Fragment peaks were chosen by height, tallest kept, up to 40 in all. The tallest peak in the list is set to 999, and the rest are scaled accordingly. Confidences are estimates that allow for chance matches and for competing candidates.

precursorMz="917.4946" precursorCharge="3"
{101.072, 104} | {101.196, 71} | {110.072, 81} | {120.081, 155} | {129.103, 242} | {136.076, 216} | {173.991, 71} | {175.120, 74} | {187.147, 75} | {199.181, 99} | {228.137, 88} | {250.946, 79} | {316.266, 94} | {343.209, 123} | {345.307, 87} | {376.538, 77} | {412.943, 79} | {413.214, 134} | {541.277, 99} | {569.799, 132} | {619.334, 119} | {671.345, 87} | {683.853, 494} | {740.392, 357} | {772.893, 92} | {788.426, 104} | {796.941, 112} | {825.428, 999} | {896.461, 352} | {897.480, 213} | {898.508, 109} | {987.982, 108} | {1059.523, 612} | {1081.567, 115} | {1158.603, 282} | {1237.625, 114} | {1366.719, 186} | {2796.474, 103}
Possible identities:
  LDIGRDPNLSGVELLVYAPGQAEPAR [0.90]
Mods: none; Calculated monoisotopic mass: 2749.4399 Da; Share of listed intensity explained: 71%; Bond coverage: 12 of 25; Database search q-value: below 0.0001
Identified fragments:
m/z 101.072: imm Q
m/z 136.076: imm Y
m/z 175.120: y1
m/z 228.137: internal NL
m/z 343.209: y3
m/z 413.214: y8++
m/z 541.277: b10++
m/z 569.799: b11++
m/z 619.334: b12++
m/z 671.345: y6
m/z 683.853: b13++
m/z 740.392: b14++
m/z 788.426: b15-NH3++
m/z 796.941: b15++
m/z 825.428: y8
m/z 896.461: y9
m/z 1059.523: y10
m/z 1081.567: b10
m/z 1158.603: y11
m/z 1366.719: b13

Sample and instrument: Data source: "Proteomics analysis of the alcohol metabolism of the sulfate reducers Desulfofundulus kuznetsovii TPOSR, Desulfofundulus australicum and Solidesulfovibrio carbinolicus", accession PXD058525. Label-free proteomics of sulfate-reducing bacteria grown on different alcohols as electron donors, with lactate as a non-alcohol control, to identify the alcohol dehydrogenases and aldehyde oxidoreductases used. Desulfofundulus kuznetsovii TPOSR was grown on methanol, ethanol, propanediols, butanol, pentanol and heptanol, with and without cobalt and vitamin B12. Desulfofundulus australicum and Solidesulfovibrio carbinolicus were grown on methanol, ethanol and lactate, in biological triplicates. Conditions of this sample: material: cells; genotype: wild type; treatment: electron donor: methanol; dose: 20 mM; medium: sulfate basal medium with cobalt and vitamin B12; time: mid-exponential phase. Proteins were digested with trypsin. MS2 spectra: HCD, acquired on Orbitrap Exploris 480.